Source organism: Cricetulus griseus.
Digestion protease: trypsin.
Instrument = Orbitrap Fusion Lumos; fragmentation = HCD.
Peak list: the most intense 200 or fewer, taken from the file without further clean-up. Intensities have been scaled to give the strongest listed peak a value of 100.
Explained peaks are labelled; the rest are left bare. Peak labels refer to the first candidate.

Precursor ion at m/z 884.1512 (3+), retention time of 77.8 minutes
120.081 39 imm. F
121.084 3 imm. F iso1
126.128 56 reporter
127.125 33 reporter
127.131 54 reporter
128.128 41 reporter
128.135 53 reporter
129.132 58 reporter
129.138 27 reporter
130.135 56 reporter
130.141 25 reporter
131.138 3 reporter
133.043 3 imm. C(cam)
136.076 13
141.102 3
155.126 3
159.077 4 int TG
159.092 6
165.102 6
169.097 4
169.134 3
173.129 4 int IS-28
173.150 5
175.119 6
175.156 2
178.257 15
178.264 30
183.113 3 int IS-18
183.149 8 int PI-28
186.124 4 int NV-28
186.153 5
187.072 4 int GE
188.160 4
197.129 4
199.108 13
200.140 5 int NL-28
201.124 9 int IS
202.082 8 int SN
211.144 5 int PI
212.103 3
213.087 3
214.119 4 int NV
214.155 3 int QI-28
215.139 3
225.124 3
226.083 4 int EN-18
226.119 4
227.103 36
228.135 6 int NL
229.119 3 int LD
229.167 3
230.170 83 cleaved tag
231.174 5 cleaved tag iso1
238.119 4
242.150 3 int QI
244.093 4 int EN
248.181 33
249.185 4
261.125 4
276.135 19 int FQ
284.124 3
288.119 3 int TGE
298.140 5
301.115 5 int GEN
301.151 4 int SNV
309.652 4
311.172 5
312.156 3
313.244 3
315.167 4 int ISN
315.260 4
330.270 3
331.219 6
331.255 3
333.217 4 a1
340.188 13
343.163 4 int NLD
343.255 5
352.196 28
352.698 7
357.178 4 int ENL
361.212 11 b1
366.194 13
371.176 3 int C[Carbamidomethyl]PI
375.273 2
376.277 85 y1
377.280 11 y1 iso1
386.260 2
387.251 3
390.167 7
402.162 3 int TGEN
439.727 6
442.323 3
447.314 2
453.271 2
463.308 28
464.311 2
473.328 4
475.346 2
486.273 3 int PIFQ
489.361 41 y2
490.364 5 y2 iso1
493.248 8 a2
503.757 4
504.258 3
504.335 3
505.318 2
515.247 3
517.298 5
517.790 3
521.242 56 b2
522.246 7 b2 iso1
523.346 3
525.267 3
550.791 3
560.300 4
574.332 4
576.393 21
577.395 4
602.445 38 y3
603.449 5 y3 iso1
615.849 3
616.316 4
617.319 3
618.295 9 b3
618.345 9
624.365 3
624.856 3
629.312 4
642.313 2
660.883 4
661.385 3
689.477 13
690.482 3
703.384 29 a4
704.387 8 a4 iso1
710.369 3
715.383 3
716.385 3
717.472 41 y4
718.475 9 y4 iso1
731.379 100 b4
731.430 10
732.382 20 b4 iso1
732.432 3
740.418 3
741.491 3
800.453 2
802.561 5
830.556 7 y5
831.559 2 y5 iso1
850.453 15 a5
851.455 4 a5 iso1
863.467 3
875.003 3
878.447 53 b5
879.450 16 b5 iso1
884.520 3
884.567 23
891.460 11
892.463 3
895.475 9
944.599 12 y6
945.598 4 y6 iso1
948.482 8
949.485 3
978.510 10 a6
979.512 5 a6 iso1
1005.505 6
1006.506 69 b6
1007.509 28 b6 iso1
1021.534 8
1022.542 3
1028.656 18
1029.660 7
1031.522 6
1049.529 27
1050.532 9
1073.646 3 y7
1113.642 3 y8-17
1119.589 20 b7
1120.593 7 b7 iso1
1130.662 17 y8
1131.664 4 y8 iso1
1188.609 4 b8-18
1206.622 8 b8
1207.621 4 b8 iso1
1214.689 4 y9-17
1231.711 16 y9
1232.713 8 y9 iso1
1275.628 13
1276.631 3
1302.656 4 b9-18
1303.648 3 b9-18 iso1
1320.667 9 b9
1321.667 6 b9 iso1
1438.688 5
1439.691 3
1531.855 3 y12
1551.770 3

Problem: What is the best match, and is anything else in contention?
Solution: [TMT6plex]-MC[Carbamidomethyl]PIFQISNVTGENLDLLK[TMT6plex] - 99%
Likely co-fragmented peptide: [TMT6plex]-TWTLC[Carbamidomethyl]GTPEYLAPEIILSK[TMT6plex] [z=3] - 463.308 (y2), 517.298 (b2), 576.393 (y3), 618.345 (b3), 689.477 (y4), 731.430 (b4), 802.561 (y5), 891.460 (b5), 948.482 (b6), 1028.656 (y7), 1049.529 (b7), 1275.628 (b9), 1438.688 (b10), 1551.770 (b11)